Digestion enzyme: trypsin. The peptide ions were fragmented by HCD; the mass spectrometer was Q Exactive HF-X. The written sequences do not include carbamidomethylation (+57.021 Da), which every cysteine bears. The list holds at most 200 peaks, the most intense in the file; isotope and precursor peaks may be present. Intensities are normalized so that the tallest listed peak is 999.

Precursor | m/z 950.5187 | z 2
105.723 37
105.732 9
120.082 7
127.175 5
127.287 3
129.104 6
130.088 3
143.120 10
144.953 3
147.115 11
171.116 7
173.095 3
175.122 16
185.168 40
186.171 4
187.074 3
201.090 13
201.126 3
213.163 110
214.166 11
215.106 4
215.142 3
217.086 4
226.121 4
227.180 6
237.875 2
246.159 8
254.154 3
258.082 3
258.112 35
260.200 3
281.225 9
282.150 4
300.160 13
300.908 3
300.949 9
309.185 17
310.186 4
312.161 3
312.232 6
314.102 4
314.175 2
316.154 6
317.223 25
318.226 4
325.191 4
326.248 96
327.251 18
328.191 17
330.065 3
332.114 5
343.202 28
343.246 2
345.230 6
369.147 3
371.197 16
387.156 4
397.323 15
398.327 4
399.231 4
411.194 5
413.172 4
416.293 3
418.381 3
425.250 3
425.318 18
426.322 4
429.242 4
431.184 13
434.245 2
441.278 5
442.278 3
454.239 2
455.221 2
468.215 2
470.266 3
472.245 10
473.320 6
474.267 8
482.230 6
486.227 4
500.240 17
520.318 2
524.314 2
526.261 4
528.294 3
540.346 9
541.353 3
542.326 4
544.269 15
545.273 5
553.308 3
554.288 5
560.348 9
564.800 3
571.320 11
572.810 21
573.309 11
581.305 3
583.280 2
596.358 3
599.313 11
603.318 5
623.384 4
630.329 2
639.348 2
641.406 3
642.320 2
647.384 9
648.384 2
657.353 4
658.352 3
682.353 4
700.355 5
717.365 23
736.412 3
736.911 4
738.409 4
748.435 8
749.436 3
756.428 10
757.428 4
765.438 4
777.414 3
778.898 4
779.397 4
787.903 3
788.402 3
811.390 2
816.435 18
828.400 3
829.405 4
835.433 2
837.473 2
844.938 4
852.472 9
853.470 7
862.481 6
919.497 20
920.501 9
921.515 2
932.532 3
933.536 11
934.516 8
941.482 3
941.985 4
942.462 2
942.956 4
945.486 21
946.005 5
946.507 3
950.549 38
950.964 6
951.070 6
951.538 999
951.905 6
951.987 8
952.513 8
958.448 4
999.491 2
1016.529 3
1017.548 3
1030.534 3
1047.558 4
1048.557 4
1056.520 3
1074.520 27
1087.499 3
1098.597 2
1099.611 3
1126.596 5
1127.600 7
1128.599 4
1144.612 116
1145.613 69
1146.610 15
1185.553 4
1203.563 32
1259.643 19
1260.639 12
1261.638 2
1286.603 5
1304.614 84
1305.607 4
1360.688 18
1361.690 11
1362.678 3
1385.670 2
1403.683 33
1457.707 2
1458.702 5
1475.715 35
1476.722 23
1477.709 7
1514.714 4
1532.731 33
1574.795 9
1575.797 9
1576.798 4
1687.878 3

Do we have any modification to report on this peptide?
No.

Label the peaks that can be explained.
* 129.10 = y1-H2O+
* 130.09 = y1-NH3+
* 143.12 = int. GI-CO
* 147.12 = y1+
* 171.12 = int. GI
* 185.17 = a2+
* 186.17 = a2+ 13C
* 213.16 = b2+
* 214.17 = b2+ 13C
* 215.11 = int. VD
* 217.09 = int. DT
* 226.12 = int. PQ
* 227.18 = int. LL
* 260.20 = y2+
* 314.10 = int. DTD-H2O
* 316.15 = int. VDT
* 317.22 = y3+
* 318.23 = y3+ 13C
* 326.25 = b3+
* 327.25 = b3+ 13C
* 328.19 = int. LVD
* 332.11 = int. DTD
* 397.32 = a4+
* 398.33 = a4+ 13C
* 416.29 = y4+
* 425.32 = b4+
* 426.32 = b4+ 13C
* 429.24 = int. LVDT
* 431.18 = int. VDTD
* 441.28 = int. LLVD
* 473.32 = y5+
* 540.35 = b5+
* 541.35 = b5+ 13C
* 560.35 = y6+
* 572.81 = y12++
* 573.31 = y12++ 13C
* 623.38 = b6-H2O+
* 630.33 = y13++
* 647.38 = y7+
* 648.38 = y7+ 13C
* 738.41 = b7-H2O+
* 748.44 = y8+
* 749.44 = y8+ 13C
* 756.43 = b7+
* 757.43 = b7+ 13C
* 778.90 = y16-H2O++
* 779.40 = y16-H2O++ 13C
* 787.90 = y16++
* 788.40 = y16++ 13C
* 835.43 = y17-H2O++
* 862.48 = y9+
* 919.50 = y10+
* 920.50 = y10+ 13C
* 1030.53 = y11-NH3+
* 1047.56 = y11+
* 1048.56 = y11+ 13C
* 1126.60 = y12-H2O+
* 1127.60 = y12-H2O+ 13C
* 1128.60 = y12-H2O+ 13C2
* 1144.61 = y12+
* 1145.61 = y12+ 13C
* 1146.61 = y12+ 13C2
* 1259.64 = y13+
* 1260.64 = y13+ 13C
* 1261.64 = y13+ 13C2
* 1360.69 = y14+
* 1361.69 = y14+ 13C
* 1457.71 = y15-H2O+
* 1458.70 = y15-NH3+
* 1475.72 = y15+
* 1476.72 = y15+ 13C
* 1574.80 = y16+
* 1575.80 = y16+ 13C
* 1576.80 = y16+ 13C2
* 1687.88 = y17+

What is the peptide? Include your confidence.
VLLVDTDPQGNTSSGVGIK (confident, 99%)

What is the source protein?
Sporulation initiation inhibitor protein Soj (CNY62_05855, A0A1D2KG98, Brochothrix thermosphacta), residues 34 to 52 (not unique: other genes encoding it, 1).

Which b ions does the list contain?
b2, b3, b4, b5 and b7.

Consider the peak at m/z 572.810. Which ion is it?
Peak at m/z 572.810, assigned y12++: the last 12 residues (PQGNTSSGVGIK), charge 2+.